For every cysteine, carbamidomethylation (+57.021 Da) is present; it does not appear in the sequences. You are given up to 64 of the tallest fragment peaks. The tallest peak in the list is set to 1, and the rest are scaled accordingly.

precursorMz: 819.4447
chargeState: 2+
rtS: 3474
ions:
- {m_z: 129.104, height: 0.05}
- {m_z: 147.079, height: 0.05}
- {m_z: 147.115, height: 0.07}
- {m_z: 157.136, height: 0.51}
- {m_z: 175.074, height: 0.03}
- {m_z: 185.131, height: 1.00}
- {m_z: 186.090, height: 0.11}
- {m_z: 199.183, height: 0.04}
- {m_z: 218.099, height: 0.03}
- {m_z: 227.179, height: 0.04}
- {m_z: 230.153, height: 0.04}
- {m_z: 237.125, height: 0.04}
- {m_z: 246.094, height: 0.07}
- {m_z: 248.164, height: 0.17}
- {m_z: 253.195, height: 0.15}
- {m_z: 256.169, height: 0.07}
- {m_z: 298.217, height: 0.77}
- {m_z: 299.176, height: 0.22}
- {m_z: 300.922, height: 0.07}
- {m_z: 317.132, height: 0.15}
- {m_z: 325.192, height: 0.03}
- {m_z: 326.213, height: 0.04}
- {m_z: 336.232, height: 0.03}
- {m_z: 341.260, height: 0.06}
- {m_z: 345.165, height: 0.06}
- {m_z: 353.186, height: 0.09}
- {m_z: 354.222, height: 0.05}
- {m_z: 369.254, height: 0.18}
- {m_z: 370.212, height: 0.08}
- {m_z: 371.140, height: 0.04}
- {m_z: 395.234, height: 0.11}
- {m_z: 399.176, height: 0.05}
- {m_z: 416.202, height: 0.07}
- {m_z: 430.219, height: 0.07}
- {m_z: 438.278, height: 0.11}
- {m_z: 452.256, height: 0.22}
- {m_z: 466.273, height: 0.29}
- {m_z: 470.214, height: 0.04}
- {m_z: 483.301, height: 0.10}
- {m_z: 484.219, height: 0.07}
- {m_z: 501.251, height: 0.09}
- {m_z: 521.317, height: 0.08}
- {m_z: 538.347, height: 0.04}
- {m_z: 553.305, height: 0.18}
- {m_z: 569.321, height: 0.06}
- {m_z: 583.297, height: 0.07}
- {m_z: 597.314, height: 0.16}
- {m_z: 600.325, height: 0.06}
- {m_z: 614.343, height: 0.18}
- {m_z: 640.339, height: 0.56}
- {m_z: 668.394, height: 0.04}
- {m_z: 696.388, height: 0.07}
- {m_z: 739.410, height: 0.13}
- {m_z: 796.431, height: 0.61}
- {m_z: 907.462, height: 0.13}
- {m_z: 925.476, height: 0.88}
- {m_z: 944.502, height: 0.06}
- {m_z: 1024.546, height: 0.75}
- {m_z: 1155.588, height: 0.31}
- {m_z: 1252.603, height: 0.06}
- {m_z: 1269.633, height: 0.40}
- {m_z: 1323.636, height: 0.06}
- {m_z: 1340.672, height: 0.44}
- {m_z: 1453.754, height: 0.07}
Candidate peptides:
  ALIANMVEGVSTGFTK, near certain, 99%
Mods: none
Molecular formula: C72H120N18O23S
Calculated mass: 1636.8494 Da
Precursor mass error: +15.5 ppm
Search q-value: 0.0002
Source protein: Large ribosomal subunit protein uL6 (rplF, A0A1D2LJB4)
Species: Brochothrix thermosphacta
Interpreted peaks: 129.10: y1-H2O, 147.12: y1, 157.14: a2, 185.13: b2, 186.09: internal AN, 199.18: internal LI-CO, 218.10: internal NM-CO, 227.18: internal LI, 230.15: y2-H2O, 246.09: internal NM, 248.16: y2, 298.22: b3, 299.18: internal IAN, 317.13: internal ANM, 341.26: a4, 345.17: internal NMV, 369.25: b4, 395.23: y3, 416.20: internal ANMV, 430.22: internal IANM, 452.26: y4, 466.27: b5-NH3, 483.30: b5, 553.31: y5, 597.31: b6-NH3, 614.34: b6, 640.34: y6, 696.39: b7-NH3, 739.41: y7, 796.43: y8, 907.46: y9-H2O, 925.48: y9, 1024.55: y10, 1155.59: y11, 1252.60: y12-NH3, 1269.63: y12, 1323.64: y13-NH3, 1340.67: y13, 1453.75: y14

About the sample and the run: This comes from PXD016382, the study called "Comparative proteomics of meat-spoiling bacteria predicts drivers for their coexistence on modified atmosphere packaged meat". Sample conditions: material: bacterial cells; medium: meat simulation medium; time: exponential growth phase. Enzyme: trypsin. The mass spectrometer used was Q Exactive HF-X, with HCD as the fragmentation method.